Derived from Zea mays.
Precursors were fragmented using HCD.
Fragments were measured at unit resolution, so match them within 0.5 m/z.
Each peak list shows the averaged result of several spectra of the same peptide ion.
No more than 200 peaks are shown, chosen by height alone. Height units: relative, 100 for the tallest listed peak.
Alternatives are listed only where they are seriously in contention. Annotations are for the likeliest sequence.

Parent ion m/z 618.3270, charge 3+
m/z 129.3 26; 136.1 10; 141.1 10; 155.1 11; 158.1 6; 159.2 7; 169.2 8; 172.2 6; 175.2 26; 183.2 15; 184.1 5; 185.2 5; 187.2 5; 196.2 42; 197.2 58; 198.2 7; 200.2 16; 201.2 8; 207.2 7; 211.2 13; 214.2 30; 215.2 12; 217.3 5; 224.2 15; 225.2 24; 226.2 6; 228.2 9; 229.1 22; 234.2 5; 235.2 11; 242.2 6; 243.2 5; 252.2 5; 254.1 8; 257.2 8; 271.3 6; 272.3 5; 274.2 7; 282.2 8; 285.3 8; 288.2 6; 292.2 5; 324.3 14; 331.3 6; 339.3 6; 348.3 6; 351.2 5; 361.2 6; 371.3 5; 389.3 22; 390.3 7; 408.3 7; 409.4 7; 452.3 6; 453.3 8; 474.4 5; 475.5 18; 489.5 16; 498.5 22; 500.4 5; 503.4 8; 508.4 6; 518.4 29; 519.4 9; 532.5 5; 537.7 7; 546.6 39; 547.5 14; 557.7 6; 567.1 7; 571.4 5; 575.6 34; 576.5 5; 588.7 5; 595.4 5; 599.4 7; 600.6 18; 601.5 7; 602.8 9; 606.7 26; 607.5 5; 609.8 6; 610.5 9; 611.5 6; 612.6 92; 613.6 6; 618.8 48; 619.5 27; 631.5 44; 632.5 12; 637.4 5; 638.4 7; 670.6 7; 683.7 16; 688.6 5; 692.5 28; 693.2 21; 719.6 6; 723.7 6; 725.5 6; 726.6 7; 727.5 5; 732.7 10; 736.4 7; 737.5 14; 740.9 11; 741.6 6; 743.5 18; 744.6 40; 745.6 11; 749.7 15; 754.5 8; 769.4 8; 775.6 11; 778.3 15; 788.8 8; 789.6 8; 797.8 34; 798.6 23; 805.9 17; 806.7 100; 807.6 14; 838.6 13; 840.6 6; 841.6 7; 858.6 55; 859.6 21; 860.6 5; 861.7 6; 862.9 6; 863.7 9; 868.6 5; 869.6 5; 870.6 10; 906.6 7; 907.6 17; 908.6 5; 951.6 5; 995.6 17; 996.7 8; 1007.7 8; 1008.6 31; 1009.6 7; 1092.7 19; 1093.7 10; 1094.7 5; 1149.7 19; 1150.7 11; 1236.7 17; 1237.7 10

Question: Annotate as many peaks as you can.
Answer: y1 at 175.2 | y2 at 288.2 | y3 at 389.3 | y4 at 518.4 | y5 at 631.5 | y6 at 744.6 | y7 at 858.6 | y9 at 1092.7 | y10 at 1149.7 | y10^2 at 575.6 | y11 at 1236.7 | y12^2 at 692.5 | y13^2 at 749.7 | y14^2 at 778.3 | y15^2 at 806.7 | b2 at 242.2 | y1-NH3 at 158.1 | y6-H2O at 726.6 | b2-H2O at 224.2 | b2-NH3 at 225.2 | b3-NH3 at 282.2 | b4-NH3 at 339.3 | b5-H2O at 452.3 | b5-NH3 at 453.3 | b6-H2O at 599.4 | b8-H2O at 743.5 | a2 at 214.2 | b10-H2O^2 or y8-H2O^2 at 489.5 | y8^2 or b10^2 at 498.5 | b11-H2O^2 or y9^2 at 546.6 | y8 or b10 at 995.6 | precursor-H2O^3 at 612.6 | y3 13C at 390.3 | y4 13C at 519.4 | y5 13C at 632.5 | y6 13C at 745.6 | y7 13C at 859.6 | y9 13C at 1093.7 | y10 13C at 1150.7 | y11 13C at 1237.7

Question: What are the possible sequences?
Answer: QLGGNFSGPHNLLETLR (99%)